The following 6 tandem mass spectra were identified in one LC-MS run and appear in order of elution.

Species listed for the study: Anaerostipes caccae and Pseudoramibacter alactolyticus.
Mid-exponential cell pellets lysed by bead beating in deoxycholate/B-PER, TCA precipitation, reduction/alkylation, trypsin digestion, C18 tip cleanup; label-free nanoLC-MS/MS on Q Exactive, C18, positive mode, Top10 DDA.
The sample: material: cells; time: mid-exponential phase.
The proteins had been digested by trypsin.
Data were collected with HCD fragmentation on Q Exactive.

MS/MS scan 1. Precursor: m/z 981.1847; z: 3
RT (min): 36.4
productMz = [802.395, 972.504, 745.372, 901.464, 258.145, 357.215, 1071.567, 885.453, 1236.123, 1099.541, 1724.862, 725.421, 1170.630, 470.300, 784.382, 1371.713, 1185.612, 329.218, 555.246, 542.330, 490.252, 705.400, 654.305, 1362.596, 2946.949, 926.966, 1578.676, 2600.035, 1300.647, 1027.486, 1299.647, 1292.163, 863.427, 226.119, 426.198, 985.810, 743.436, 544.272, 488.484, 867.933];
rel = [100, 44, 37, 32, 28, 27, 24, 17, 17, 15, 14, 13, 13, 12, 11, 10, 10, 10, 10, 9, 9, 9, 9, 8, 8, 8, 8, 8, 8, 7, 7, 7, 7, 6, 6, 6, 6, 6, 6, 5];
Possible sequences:
* SGIVLTTASQEKPQEAEVVAVGPGTDEVK via the M+2 peak - 0.90
Mods: none
Calculated monoisotopic mass: 2938.5135 Da
Bonds covered: 12 of 28
Residues the ladder does not order: S1-I3, T6-A8, S9-K12, P13-E17, P23-T25, D26-K29
Fragment assignments: 490.25: y_4, 745.37: y_7, 802.40: y_8, 901.46: y_9, 972.50: y_10, 1071.57: y_11, 1170.63: y_12, 1724.86: y_17, 1292.16: y_25 2+, 258.15: b_3, 357.22: b_4, 470.30: b_5, 743.44: b_8, 885.45: b_17 2+, 784.38: y_8-H2O, 725.42: b_8-H2O, 329.22: a_4, 226.12: int PQ, 426.20: int PQEA, 555.25: int PQEAE

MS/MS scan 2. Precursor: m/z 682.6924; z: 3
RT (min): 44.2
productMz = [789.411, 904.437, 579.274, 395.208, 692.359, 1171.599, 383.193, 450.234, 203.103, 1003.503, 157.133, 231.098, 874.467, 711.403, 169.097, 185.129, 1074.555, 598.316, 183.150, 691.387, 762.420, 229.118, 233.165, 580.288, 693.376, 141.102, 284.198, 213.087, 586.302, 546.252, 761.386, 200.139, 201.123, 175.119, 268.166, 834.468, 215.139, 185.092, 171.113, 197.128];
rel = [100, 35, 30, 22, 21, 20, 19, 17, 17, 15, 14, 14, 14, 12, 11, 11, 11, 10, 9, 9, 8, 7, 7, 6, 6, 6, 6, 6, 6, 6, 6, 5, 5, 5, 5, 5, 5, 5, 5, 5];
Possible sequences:
* AIVEQGIYPAVDPLESTSR via the M+1 peak - 0.99
Mods: none
Calculated monoisotopic mass: 2044.0477 Da
Bonds covered: 13 of 18
Residues the ladder does not order: A1-I2, E4-G6, S16-S18
Fragment assignments: 175.12: y_1, 450.23: y_4, 579.27: y_5, 692.36: y_6, 789.41: y_7, 395.21: y_7 2+, 904.44: y_8, 1003.50: y_9, 1074.56: y_10, 1171.60: y_11, 586.30: y_11 2+, 185.13: b_2, 284.20: b_3, 598.32: b_6, 711.40: b_7, 874.47: b_8, 157.13: a_2, 141.10: int PA-CO, 169.10: int PA, 171.11: int GI, 185.09: int DP-CO, 201.12: int VE-CO, 213.09: int DP, 229.12: int VE, 268.17: int PAV, 383.19: int PAVD

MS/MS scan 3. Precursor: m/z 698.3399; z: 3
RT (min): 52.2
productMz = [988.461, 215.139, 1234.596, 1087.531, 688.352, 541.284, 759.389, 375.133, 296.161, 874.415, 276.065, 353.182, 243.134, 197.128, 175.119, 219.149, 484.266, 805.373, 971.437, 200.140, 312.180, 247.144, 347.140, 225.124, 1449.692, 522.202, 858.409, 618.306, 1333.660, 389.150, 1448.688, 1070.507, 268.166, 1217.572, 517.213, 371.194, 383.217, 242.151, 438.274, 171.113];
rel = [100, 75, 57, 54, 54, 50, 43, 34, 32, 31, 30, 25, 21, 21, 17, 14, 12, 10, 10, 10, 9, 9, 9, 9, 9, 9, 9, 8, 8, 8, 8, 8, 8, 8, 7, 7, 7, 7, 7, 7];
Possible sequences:
* ELAGLC[+57.0215]DVFVNDAFGTAHR via the M+1 peak - 0.99
Mods: carbamidomethylation on C6
Calculated monoisotopic mass: 2090.9844 Da
Bonds covered: 15 of 18
Residues the ladder does not order: E1-L2, A3-G4, L5-C6
Fragment assignments: 175.12: y_1, 312.18: y_2, 383.22: y_3, 484.27: y_4, 541.28: y_5, 688.35: y_6, 759.39: y_7, 874.42: y_8, 988.46: y_9, 1087.53: y_10, 1234.60: y_11, 1333.66: y_12, 1448.69: y_13, 243.13: b_2, 371.19: b_4, 858.41: b_8, 971.44: y_9-NH3, 1070.51: y_10-NH3, 1217.57: y_11-NH3, 225.12: b_2-H2O, 296.16: b_3-H2O, 353.18: b_4-H2O, 215.14: a_2, 171.11: int GL, 219.15: int VF-CO, 242.15: int LAG, 247.14: int VF, 276.07: int C[+57.0215]D, 375.13: int C[+57.0215]DV, 389.15: int LC[+57.0215]D, 522.20: int C[+57.0215]DVF, 1449.69: y_13 iso1

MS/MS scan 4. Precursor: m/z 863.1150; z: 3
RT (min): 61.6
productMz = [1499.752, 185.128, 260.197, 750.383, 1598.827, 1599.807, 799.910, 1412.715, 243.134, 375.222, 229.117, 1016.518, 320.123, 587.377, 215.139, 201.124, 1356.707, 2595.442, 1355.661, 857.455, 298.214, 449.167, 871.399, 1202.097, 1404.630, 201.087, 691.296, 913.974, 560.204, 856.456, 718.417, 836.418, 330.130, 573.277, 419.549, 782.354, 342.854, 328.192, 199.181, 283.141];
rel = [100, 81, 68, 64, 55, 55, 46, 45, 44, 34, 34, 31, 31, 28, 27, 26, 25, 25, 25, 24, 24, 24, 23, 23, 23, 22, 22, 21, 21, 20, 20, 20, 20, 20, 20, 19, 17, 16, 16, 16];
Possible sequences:
* ALIEEGFDIVSGGTDNHLMLVDLK via the M+1 peak - 0.90
Mods: none
Calculated monoisotopic mass: 2585.3047 Da
Bonds covered: 11 of 23
Residues the ladder does not order: A1-L2, E4-F7, G12-L18, L20-V21, L23-K24
Fragment assignments: 260.20: y_2, 375.22: y_3, 587.38: y_5, 718.42: y_6, 1412.72: y_13, 1499.75: y_14, 750.38: y_14 2+, 1598.83: y_15, 799.91: y_15 2+, 856.46: y_16 2+, 913.97: y_17 2+, 185.13: b_2, 298.21: b_3, 201.12: int DI-CO, 215.14: int IE-CO, 229.12: int DI, 243.13: int IE, 320.12: int GFD, 449.17: int EGFD

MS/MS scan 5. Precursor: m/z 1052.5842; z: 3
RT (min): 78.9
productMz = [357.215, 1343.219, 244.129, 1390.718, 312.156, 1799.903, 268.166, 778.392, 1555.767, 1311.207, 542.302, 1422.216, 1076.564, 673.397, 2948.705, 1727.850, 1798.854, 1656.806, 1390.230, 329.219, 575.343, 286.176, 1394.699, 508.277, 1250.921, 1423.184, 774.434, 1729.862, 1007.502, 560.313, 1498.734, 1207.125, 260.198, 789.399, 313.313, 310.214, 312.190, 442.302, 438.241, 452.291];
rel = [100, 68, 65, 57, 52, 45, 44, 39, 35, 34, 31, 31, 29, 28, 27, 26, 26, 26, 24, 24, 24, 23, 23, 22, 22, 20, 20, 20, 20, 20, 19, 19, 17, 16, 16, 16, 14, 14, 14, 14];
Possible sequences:
* ITAALPIYSVLTLAATGSEM[+15.9949]DKFAVISDLK via the M+1 peak - 0.90
Mods: oxidation on M20
Calculated monoisotopic mass: 3153.6883 Da
Bonds covered: 11 of 29
Residues the ladder does not order: I1-A3, P6-L13, S18-V25, I26-S27, L29-K30
Fragment assignments: 260.20: y_2, 575.34: y_5, 1498.73: y_13, 1555.77: y_14, 778.39: y_14 2+, 1656.81: y_15, 1727.85: y_16, 1798.85: y_17, 1343.22: y_25 2+, 286.18: b_3, 357.22: b_4, 1390.72: b_27 2+, 438.24: y_8-NH3 2+, 1394.70: y_12-NH3, 1311.21: y_25-CH4SO 2+, 268.17: b_3-H2O, 452.29: b_5-H2O, 329.22: a_4, 244.13: int DK

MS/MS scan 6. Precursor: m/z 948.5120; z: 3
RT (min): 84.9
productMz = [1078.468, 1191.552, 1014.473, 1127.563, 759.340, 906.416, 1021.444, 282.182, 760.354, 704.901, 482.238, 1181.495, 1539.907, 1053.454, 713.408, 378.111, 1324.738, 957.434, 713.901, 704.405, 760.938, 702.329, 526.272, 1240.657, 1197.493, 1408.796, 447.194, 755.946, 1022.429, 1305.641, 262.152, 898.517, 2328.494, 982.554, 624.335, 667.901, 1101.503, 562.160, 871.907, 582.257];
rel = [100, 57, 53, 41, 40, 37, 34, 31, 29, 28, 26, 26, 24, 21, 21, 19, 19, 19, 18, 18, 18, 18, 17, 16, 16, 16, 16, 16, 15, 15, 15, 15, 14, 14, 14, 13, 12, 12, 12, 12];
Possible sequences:
* ISVINNLLDKVDTLIIGGGM[+15.9949]AYTFMK via the M+1 peak - 0.85
* ISVINNLLDKVDTLIIGGGMAYTFM[+15.9949]K via the M+1 peak - 0.05
Mods: oxidation on M20
Calculated monoisotopic mass: 2841.5020 Da
Bonds covered: 7 of 25
Residues the ladder does not order: I1-D9, K10-D12, G18-Y22, T23-K26
Fragment assignments for the leading candidate: 526.27: y_4, 1021.44: y_9, 1078.47: y_10, 1191.55: y_11, 982.55: b_9, 1324.74: b_12, 713.41: b_13 2+, 1014.47: y_10-CH4SO, 282.18: b_3-H2O, 624.34: b_6-NH3, 704.41: b_13-H2O 2+, 760.94: b_14-H2O 2+, 704.90: b_13-H2O 2+ iso1